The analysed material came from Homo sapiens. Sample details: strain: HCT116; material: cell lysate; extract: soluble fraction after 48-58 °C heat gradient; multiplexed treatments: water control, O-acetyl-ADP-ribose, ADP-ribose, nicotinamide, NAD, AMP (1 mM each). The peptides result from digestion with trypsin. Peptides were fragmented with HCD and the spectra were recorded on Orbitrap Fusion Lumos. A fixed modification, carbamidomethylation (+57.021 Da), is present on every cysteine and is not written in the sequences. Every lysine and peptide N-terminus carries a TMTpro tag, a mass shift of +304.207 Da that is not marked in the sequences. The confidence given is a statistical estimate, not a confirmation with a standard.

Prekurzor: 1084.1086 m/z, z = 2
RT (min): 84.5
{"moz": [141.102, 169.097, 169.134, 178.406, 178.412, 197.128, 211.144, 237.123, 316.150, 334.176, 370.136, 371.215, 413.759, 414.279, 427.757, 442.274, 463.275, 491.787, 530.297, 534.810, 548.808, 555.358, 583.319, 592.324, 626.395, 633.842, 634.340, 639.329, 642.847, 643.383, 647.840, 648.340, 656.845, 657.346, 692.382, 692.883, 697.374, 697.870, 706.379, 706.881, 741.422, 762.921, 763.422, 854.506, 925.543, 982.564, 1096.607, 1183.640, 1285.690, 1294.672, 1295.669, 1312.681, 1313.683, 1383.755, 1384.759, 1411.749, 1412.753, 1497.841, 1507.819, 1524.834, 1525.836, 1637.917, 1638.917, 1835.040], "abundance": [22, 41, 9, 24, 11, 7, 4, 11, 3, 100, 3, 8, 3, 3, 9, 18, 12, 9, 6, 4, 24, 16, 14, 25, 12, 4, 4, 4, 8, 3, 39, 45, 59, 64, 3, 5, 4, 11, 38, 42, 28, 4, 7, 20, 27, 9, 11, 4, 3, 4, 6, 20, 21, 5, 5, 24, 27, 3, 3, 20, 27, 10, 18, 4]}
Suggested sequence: HIADLAGNSEVILPVPAF, probability 99%
Mods: only the fixed ones; Formula: C94[13C]7H160N22[15N]2O28; Calculated monoisotopic mass: 2166.2009 Da; Mass error: +0.8 ppm; Matched intensity: 85%; Cleavages seen: 15 of 17; Protein: Alpha-enolase (ENO1, P06733); Residues: 133-150; Observed mass: 2166.203 Da
Peak annotations: 141.102 (int PA-CO), 169.097 (int PA), 169.134 (int PV-CO), 197.128 (int PV), 211.144 (int LP), 237.123 (y2), 316.150 (int SEV), 334.176 (y3), 414.279 (a1), 442.274 (b1), 530.297 (y5), 555.358 (b2), 583.319 (b9-H2O++), 592.324 (b9++), 626.395 (b3), 643.383 (y6), 647.840 (b10-H2O++), 648.340 (b10-H2O++ M+1), 656.845 (b10++), 657.346 (b10++ M+1), 697.374 (b11-H2O++), 697.870 (b11-NH3++), 706.379 (b11++), 706.881 (b11++ M+1), 741.422 (b4), 762.921 (b12++), 854.506 (b5), 925.543 (b6), 982.564 (b7), 1096.607 (b8), 1183.640 (b9), 1294.672 (b10-H2O), 1295.669 (b10-H2O M+1), 1312.681 (b10), 1313.683 (b10 M+1), 1383.755 (a11), 1384.759 (a11 M+1), 1411.749 (b11), 1412.753 (b11 M+1), 1507.819 (b12-NH3), 1524.834 (b12), 1525.836 (b12 M+1), 1637.917 (b13), 1638.917 (b13 M+1)